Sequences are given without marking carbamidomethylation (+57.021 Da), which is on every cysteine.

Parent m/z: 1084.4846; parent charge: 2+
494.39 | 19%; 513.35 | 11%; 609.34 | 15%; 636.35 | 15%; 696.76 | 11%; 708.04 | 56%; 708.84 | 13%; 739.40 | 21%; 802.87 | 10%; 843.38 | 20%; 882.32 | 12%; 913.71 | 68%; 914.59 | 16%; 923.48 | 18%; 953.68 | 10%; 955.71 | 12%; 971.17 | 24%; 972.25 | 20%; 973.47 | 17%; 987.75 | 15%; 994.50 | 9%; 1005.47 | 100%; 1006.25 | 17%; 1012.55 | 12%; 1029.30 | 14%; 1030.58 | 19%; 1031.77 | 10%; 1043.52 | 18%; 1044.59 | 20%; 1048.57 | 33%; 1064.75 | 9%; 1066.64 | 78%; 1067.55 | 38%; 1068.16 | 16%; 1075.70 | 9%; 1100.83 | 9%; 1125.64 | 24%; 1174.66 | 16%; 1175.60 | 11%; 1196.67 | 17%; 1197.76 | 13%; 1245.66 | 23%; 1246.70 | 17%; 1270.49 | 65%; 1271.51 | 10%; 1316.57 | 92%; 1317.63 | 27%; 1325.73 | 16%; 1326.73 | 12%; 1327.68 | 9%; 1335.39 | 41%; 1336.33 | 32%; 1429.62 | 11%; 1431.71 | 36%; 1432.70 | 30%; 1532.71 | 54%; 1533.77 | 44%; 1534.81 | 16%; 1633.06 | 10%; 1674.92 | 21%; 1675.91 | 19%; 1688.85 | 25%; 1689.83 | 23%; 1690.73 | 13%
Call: NLDHGVTGEAMAESFDAFEK - 0.99
Molecular formula: C93H138N24O34S
Calculated mass: 2166.9528 Da
Mass error: +0.9 ppm
Share of listed intensity explained: 41%
Bond coverage: 12 of 19
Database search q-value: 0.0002
Source protein: 2-oxoglutarate dehydrogenase, mitochondrial (CHLRE_12g537200v5, A0A2K3D581)
Observed mass: 2166.955 Da
Stretches of unproven order: N1-L2, G5-V6, G8-E9, S14-F15, A17-K20
Fragment assignments: 494.39 = y4; 609.34 = y5; 636.35 = b6; 739.40 = y6-NH3; 843.38 = y7; 913.71 = y17^2; 923.48 = b9; 971.17 = y18^2; 994.50 = b10; 1043.52 = y9; 1075.70 = p-H2O^2; 1125.64 = b11; 1174.66 = y10; 1175.60 = y10 iso1; 1196.67 = b12; 1197.76 = b12 iso1; 1245.66 = y11; 1246.70 = y11 iso1; 1325.73 = b13; 1326.73 = b13 iso1; 1431.71 = y13; 1432.70 = y13 iso1; 1532.71 = y14; 1533.77 = y14 iso1; 1674.92 = b16; 1675.91 = b16 iso1; 1688.85 = y16; 1689.83 = y16 iso1

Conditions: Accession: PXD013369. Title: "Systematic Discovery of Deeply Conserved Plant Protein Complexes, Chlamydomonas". Origin (species): Chlamydomonas reinhardtii. Recorded for this sample: run type: fraction series; strain: UTEX 2337 (cell wall-less); material: whole cells; extract: nuclear extract (CelLytic PN kit); method: size exclusion fractionation (BioSep-SEC-s4000), Orbitrap Fusion; fraction: 27. The proteins had been digested by trypsin. Fragment tolerance: 0.5 m/z.